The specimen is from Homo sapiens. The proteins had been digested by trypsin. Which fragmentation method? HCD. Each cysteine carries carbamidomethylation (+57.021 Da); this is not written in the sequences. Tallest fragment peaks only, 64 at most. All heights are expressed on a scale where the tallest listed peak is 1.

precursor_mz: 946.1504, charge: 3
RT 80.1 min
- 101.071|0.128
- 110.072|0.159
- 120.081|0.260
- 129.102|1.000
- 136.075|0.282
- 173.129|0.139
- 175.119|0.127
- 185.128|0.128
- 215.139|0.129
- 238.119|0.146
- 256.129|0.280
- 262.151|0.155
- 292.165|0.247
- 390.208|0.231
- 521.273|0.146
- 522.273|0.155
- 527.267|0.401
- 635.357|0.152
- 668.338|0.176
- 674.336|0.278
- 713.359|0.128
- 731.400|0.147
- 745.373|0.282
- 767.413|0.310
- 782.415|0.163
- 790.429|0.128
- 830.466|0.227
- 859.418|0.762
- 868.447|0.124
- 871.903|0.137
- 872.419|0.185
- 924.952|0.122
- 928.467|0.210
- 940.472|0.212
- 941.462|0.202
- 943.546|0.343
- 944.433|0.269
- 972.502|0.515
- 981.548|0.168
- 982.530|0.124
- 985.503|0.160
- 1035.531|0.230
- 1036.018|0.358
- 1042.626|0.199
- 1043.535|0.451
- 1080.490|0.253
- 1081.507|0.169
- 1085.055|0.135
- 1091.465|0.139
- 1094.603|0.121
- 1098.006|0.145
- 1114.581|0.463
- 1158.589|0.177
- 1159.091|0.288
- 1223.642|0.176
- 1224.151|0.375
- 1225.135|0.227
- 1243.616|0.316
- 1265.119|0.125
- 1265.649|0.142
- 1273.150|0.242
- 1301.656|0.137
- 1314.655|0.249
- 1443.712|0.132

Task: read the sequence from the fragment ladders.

The 3+ precursor at m/z 946.1504 corresponds to a neutral mass of 2835.429 Da.

Take water plus a proton (19.018) as the start and read the y series from the C-terminus:
y1 175.119: +156.101 = R
y2 262.151: +87.032 = S
y3 390.208: +128.057 = Q
y4 527.267: +137.059 = H
y5 674.336: +147.069 = F
y6 745.373: +71.037 = A
y7 859.418: +114.045 = N
y8 972.502: +113.084 = L/I
y9 1043.535: +71.033 = A
y10 1114.581: +71.046 = A
y11 1243.616: +129.035 = E
y12 1314.655: +71.039 = A
Delta mass, final y ion to intact peptide (MH+): 1521.78 = a stretch of undetermined residues

b ladder, read from the N-terminal end, beginning with a proton (1.007):
b2 292.165: +291.158 = tentatively K + Y, order unknown
b? 521.273: +229.108 = tentatively Q + T, order unknown
b? 668.338: +147.065 = F
b? 767.413: +99.075 = V
b? 868.447: +101.034 = T
b? 981.548: +113.101 = L/I

Between the cleavages of b 981.548 and y 1314.655, by the precursor mass: 541.24 = a stretch of undetermined residues

Result: (291.158 Da)(229.108 Da)FVTL(541.24 Da)AEAALNAFHQSR, incomplete where a mass is shown. L is written for L/I.

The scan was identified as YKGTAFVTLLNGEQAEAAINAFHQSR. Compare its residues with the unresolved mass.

The gap of 291.158 is YK, calculated 291.158.
The gap of 229.108 is GTA, calculated 229.106.
The gap of 541.24 is LNGEQ, calculated 541.250.
Calculated mass 2835.430 Da; observed 2835.429 Da.

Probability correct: 0.99
Matched peaks: 859.418 = y7, 972.502 = y8, 1114.581 = y10, 1043.535 = y9, 527.267 = y4, 1243.616 = y11, 767.413 = b7, 1159.091 = y21++ iso1, 136.075 = immonium Y, 745.373 = y6, 674.336 = y5, 120.081 = immonium F, 1314.655 = y12, 292.165 = b2, 1273.150 = y24++, 390.208 = y3, 1035.531 = y19++, 940.472 = p-NH3+++, 928.467 = y17++, 1158.589 = y21++, 668.338 = b6, 981.548 = b9, 110.072 = immonium H, 522.273 = y9++, 262.151 = y2, 521.273 = b5, 871.903 = y16++, 1085.055 = y20++, 215.139 = internal TL, 101.071 = immonium Q, 185.128 = internal AI, 175.119 = y1, 868.447 = b8